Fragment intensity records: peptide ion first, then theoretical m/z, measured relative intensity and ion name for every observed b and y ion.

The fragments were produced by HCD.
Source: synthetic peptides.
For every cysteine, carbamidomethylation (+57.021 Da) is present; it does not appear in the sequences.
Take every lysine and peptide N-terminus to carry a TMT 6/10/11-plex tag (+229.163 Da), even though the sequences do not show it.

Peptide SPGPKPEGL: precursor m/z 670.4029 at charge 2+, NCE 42
132.102 2 y1
189.123 1 y2
317.202 100 b1
318.166 2 y3
414.255 2 b2
415.219 20 y4
435.268 4 y6²⁺
463.297 29 b5²⁺
471.276 16 b3
511.824 2 b6²⁺
568.329 1 b4
576.345 13 b7²⁺
604.856 4 b8²⁺
772.477 6 y5
869.529 16 y6
925.587 2 b5
926.551 14 y7
1023.604 42 y8

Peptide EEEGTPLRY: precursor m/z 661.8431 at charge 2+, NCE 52
182.081 4 y1
338.182 12 y2
359.213 68 b1
451.266 4 y3
488.255 89 b2
548.319 11 y4
617.298 84 b3
674.319 100 b4
706.388 7 y6
775.367 26 b5
835.431 2 y7
964.473 2 y8

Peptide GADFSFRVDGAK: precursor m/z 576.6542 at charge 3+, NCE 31
120.081 12 immonium F
376.276 12 y1
473.256 71 b3
504.334 65 y3
505.766 18 b7²⁺
612.814 88 b9²⁺
619.361 29 y4
620.324 12 b4
628.353 100 y9²⁺
685.867 18 y10²⁺
707.356 24 b5
718.430 18 y5
854.425 6 b6

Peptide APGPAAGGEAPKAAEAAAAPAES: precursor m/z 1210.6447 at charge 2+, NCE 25
301.207 15 b1
403.182 11 y4
455.282 2 b3
474.219 4 y5
616.294 1 y7
623.371 2 b5
687.331 1 y8
694.409 4 b6
731.925 1 b12²⁺
802.962 1 b14²⁺
867.483 8 b15²⁺
903.002 9 b16²⁺
937.494 5 b9
938.520 15 b17²⁺
974.039 27 b18²⁺
1008.531 6 b10
1009.557 100 b19²⁺
1060.545 28 y22²⁺
1093.602 4 b21²⁺
1158.123 15 b22²⁺
1412.758 1 y13

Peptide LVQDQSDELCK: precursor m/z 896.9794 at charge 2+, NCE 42
343.254 100 b1
376.276 29 y1
442.323 42 b2
536.306 28 y2
570.381 16 b3
649.390 14 y3
685.408 38 b4
778.433 14 y4
813.467 5 b5
893.460 4 y5
900.499 2 b6
980.492 6 y6
1015.526 10 b7
1108.551 4 y7
1144.568 5 b8
1223.578 2 y8
1257.652 2 b9

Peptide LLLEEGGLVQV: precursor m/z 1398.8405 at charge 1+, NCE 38
246.145 2 y2
343.254 85 b1
456.338 100 b2
569.422 52 b3
698.465 54 b4
827.508 34 b5
884.529 26 b6
941.551 69 b7
1054.635 26 b8
1153.703 8 b9
1281.762 2 b10

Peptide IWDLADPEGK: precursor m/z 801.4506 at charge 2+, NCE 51
343.254 87 b1
376.276 19 y1
433.297 46 y2
529.334 16 b2
562.340 14 y3
644.361 100 b3
659.393 44 y4
757.445 6 b4
828.482 2 b5
943.509 3 b6

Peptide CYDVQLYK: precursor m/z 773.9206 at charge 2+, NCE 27
376.276 46 y1
390.201 32 b1
539.339 35 y2
553.264 14 b2
652.423 26 y3
668.291 100 b3
767.360 29 b4
780.482 33 y4
879.550 67 y5
895.418 24 b5
994.577 13 y6
1008.502 23 b6
1157.640 14 y7
1171.566 14 b7

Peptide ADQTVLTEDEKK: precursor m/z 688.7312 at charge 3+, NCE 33
301.207 14 b1
367.270 14 y2²⁺
376.276 27 y1
416.234 50 b2
431.792 100 y3²⁺
489.305 18 y4²⁺
544.293 14 b3
553.827 9 y5²⁺
604.350 9 y6²⁺
645.341 27 b4
660.892 14 y7²⁺
710.427 9 y8²⁺
744.409 27 b5
760.950 9 y9²⁺
824.980 27 y10²⁺
844.959 9 b11²⁺
857.493 14 b6
882.493 18 y11²⁺
1106.646 9 y5
1202.610 36 b9
1207.693 14 y6
1320.777 9 y7

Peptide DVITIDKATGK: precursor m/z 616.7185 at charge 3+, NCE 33
345.197 20 b1
376.276 6 y1
433.297 8 y2
444.266 15 b2
481.824 100 y5²⁺
534.345 13 y3
539.337 7 y6²⁺
557.350 15 b3
595.879 7 y7²⁺
605.382 12 y4
622.387 15 b7²⁺
646.403 17 y8²⁺
657.905 10 b8²⁺
658.397 16 b4
702.945 10 y9²⁺
752.479 11 y10²⁺
886.508 32 b6

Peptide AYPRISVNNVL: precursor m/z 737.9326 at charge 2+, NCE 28
132.102 1 y1
231.170 4 y2
301.207 13 b1
459.274 3 b6²⁺
464.271 13 b2
508.808 4 b7²⁺
565.830 7 b8²⁺
622.851 55 b9²⁺
672.385 100 b10²⁺
717.424 4 b4
1011.595 7 y9
1016.609 2 b7
1130.652 2 b8
1244.695 2 b9

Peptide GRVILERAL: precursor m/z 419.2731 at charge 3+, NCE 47
132.102 41 y1
203.139 19 y2
222.150 100 b2²⁺
271.684 22 b3²⁺
287.192 49 b1
328.226 36 b4²⁺
359.240 36 y3
384.768 20 b5²⁺
443.293 8 b2
449.290 22 b6²⁺
488.283 86 y4
527.340 7 b7²⁺
601.367 68 y5
655.445 8 b4
714.451 19 y6
813.519 8 y7
897.572 3 b6

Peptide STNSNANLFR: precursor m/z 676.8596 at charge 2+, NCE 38
175.119 100 y1
317.202 26 b1
322.187 11 y2
418.250 19 b2
435.271 11 y3
532.293 28 b3
549.314 6 y4
619.325 15 b4
620.352 9 y5
733.368 24 b5
734.394 9 y6
804.405 22 b6
821.426 13 y7
918.448 42 b7
935.469 8 y8
1031.532 12 b8
1036.517 12 y9
1178.600 11 b9